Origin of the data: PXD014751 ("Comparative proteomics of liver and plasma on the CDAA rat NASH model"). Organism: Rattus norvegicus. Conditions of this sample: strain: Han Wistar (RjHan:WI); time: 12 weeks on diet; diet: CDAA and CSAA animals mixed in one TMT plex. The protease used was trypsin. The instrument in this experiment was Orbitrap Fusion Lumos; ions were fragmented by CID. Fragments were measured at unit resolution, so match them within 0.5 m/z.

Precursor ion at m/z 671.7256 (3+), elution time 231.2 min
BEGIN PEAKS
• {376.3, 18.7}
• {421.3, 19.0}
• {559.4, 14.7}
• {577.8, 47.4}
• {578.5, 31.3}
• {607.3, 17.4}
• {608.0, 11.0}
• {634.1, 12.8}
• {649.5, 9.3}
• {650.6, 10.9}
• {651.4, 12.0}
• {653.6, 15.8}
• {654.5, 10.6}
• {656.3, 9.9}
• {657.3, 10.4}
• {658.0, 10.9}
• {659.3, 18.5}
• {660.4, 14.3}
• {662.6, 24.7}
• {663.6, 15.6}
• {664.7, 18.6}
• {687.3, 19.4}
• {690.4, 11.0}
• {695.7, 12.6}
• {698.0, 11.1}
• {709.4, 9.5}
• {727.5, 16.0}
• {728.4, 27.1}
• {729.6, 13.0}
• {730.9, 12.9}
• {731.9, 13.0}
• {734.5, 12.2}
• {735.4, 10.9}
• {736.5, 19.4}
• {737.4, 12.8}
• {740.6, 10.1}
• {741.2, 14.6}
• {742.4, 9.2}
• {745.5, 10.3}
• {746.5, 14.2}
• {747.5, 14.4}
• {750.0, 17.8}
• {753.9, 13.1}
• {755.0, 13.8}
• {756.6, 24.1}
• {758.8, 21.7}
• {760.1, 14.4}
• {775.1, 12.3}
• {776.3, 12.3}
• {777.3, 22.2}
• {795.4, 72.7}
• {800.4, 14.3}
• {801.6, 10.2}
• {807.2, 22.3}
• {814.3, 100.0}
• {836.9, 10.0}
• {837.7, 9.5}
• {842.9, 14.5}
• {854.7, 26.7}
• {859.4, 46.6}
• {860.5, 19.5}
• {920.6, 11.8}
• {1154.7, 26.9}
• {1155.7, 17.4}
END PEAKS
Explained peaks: 559.4 = y5 | 577.8 = y10^2+ | 607.3 = b10^2+ | 659.3 = b5 | 687.3 = y6 | 728.4 = b6-H2O or b12^2+ | 746.5 = b6 | 756.6 = b13^2+ | 800.4 = y7 | 859.4 = b7 | 860.5 = b7 isotope | 1154.7 = y10 | 1155.7 = y10 isotope
Possible peptides:
* [TMT6plex]-ATVTGSIPAWLQGTLLR 0.90
PTMs: a TMT 6/10/11-plex tag on the N-terminus; Mass error: -3.6 ppm; From protein: Beta,beta-carotene 15,15'-dioxygenase (Bco1, Q91XT5); Observed mass: 2012.155 Da; Stretches of unproven order: A1-G5, P8-W10, T14-R17